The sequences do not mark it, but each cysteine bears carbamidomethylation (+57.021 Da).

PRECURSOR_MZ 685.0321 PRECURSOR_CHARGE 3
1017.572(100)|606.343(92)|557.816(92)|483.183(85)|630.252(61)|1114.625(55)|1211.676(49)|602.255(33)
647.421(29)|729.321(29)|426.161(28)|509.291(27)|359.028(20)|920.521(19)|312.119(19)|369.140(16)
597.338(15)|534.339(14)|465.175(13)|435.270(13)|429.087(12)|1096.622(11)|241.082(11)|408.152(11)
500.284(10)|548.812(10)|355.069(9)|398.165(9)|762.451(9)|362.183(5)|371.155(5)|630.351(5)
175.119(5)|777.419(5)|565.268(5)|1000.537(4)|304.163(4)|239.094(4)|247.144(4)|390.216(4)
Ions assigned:
1017.57 → y9
606.34 → y11^2
557.82 → y10^2
483.18 → b6
630.25 → b7
1114.63 → y10
1211.68 → y11
602.26 → a7
647.42 → y5
729.32 → b8
426.16 → b5
509.29 → y9^2
920.52 → y8
312.12 → b3
369.14 → b4
597.34 → y11-18^2
534.34 → y4
465.18 → b6-18
435.27 → y3
1096.62 → y10-18
241.08 → b2
408.15 → b5-18
500.28 → y9-18^2
548.81 → y10-18^2
398.17 → a5
762.45 → y6
371.16 → internal PGTD
175.12 → y1
1000.54 → y9-17
304.16 → internal GFV
247.14 → internal FV
Match: (pyro)-QEAGGGFVLPPPGTDLVFLR
Confidence: confident, 99%
PTMs: cyclisation to pyroglutamate on the N-terminus
Chemical formula: C96H145N23O27
Calculated mass: 2052.0680 Da
Precursor mass error: +3.1 ppm
From protein: Methyl-CpG-binding domain protein 1 (MBD1, Q9UIS9)
Species: Homo sapiens
Stretches of unproven order: Q1-E2, G13-T14, F18-L19

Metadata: The sample derives from Homo sapiens. Digest: trypsin. Fragmentation | HCD.